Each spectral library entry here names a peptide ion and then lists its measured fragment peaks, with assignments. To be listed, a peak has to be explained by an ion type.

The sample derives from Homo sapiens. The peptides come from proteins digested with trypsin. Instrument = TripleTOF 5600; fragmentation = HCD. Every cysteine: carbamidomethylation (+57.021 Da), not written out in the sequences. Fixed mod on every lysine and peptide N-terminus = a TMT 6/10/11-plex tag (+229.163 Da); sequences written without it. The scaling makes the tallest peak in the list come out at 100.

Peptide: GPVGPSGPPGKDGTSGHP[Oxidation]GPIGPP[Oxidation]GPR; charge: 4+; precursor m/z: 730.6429
110.071	79	imm(H)
143.081	12	int P[Oxidation]G-CO
155.081	23	int GP
171.076	32	int P[Oxidation]G
175.118	11	y1
230.170	97	intact tag
255.145	11	y2-NH3
259.196	12	a1
268.129	18	int P[Oxidation]GP
287.191	40	b1
329.193	8	y3
384.245	8	b2
403.731	8	y8++
425.215	16	y4-NH3
442.241	13	y4
455.318	44	a3
483.313	51	b3
512.341	9	a4
522.270	20	y5-NH3
539.294	37	y5
540.333	72	b4
579.294	13	y6-NH3
596.316	100	y6
627.369	10	int PGKD
696.425	22	a6
709.399	25	y7
724.419	25	b6
763.425	10	b7-H2O
781.440	53	b7
806.453	36	y8
863.471	37	y9
875.481	8	b15++
875.981	13	b15++ iso1
903.993	14	b16++
959.499	11	y10-NH3
976.521	99	y10
Conf.: highly likely, 90%